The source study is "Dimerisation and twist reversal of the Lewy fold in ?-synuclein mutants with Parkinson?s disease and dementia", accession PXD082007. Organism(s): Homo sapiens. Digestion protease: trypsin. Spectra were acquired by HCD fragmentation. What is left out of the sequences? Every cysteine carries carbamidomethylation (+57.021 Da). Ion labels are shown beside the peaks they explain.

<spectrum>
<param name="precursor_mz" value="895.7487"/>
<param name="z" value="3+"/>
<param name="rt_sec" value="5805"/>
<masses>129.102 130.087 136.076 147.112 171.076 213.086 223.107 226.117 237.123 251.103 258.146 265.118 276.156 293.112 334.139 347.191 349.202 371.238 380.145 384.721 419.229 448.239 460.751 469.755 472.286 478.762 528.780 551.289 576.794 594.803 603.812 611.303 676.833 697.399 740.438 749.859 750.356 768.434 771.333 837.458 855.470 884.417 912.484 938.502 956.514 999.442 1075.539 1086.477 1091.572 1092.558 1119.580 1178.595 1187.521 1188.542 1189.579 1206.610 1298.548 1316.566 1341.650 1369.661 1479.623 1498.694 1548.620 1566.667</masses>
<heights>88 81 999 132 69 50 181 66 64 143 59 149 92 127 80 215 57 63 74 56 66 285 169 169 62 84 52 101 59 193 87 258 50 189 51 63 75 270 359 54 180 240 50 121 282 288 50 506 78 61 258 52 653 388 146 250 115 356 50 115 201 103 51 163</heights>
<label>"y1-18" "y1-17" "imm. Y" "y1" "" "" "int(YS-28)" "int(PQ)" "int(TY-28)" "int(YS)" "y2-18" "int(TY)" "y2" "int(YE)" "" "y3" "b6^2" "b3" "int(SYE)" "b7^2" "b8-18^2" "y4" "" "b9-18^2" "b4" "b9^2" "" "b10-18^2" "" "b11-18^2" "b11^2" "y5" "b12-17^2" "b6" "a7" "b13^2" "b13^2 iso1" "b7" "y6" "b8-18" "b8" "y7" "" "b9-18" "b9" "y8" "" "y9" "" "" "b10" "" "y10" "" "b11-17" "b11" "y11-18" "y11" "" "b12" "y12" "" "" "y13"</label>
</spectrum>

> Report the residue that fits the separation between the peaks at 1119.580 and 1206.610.
The step is 87.030; serine (S) has residue mass 87.032 and matches it.

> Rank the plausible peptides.
ITRTPQASTYSYETSDLCYTAEK (confident)

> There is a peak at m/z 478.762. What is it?
The annotation at m/z 478.762 is b9^2, which stands for the first 9 residues (ITRTPQAST), charge 2+.

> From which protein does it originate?
Microtubule-associated protein 1B (MAP1B, P46821), residues 2048 to 2070.

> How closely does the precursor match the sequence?
A theoretical m/z of 895.7498 puts the error at -1.2 ppm.